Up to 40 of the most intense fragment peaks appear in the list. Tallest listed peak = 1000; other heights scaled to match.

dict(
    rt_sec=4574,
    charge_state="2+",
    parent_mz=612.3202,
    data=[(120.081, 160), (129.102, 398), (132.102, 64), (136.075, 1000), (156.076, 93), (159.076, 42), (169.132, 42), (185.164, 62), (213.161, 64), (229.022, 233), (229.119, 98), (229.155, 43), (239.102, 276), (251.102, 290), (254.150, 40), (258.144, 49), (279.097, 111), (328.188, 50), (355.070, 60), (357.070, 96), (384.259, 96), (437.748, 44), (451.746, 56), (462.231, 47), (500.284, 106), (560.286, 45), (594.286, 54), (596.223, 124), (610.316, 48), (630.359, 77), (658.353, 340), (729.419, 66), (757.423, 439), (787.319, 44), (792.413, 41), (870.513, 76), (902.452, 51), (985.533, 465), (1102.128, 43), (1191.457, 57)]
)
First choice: KEFGPVVIDYG [99%]
Modifications: none
Intensity explained: 65%
Cleavages seen: 6 of 10
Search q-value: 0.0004
Protein match: Cytoplasmic dynein 1 heavy chain 1 (DYNC1H1, Q14204)
Organism: Homo sapiens
Observed mass: 1222.626 Da
Order not fixed by the main ion series: K1-E2, F3-G4, P5-V6, Y10-G11
Assignments: 120.081 = imm(F); 136.075 = imm(Y); 185.164 = internal-VI-CO; 213.161 = internal-VI; 229.119 = internal-ID; 239.102 = y(2); 251.102 = internal-DY-CO; 254.150 = internal-GPV; 258.144 = b(2); 279.097 = internal-DY; 328.188 = internal-VID; 462.231 = b(4); 630.359 = a(6); 658.353 = b(6); 757.423 = b(7); 870.513 = b(8); 985.533 = b(9)

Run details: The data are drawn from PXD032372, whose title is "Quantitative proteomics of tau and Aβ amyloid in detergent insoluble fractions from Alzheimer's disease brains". Sample organism: Homo sapiens. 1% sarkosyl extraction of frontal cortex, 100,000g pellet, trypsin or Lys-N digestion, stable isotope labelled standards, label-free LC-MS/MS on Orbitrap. Sample conditions: material: frontal cortex; clinical group: Alzheimer's disease. The protease used was Lys-N. The instrument in this experiment was Orbitrap Eclipse; ions were fragmented by HCD.